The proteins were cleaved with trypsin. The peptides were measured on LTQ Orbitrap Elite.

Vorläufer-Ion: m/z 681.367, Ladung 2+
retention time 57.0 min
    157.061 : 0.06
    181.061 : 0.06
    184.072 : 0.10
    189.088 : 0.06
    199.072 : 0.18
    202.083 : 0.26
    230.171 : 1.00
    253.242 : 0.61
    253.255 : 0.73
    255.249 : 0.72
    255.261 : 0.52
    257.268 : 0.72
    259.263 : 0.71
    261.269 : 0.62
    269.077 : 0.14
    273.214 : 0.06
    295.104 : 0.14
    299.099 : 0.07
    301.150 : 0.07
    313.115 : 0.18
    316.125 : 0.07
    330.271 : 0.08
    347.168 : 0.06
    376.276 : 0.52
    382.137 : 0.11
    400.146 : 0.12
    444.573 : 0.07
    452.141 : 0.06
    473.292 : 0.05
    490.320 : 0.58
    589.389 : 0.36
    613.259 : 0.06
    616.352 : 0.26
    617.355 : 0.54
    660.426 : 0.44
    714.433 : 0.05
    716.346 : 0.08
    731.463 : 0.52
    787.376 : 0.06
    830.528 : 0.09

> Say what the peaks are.
376.276 = y1 +K(+229.16), 490.320 = y2 +N, 589.389 = y3 +V, 660.426 = y4 +A, 731.463 = y5 +A, 830.528 = y6 +V, 473.292 = y2-NH3, 714.433 = y5-NH3, 199.072 = b2-H2O, 313.115 = b3-H2O, 400.146 = b4-H2O, 613.259 = b6-H2O, 189.088 = a2, 301.150 = int SNV, 316.125 = int NSN, 230.171 = cleaved tag

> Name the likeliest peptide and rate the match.
1) ESNSNVAAVNK(+229.16)	99%

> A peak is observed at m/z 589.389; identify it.
Peak m/z 589.389 -> y3: the last 3 residues (VNK), charge 1+.

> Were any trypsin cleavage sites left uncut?
No missed cleavages.

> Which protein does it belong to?
GrpE protein homolog (MGAL_10B018564, A0A8B6D5P6), residues 201 to 211.

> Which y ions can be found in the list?
y1, y2, y3, y4, y5 and y6.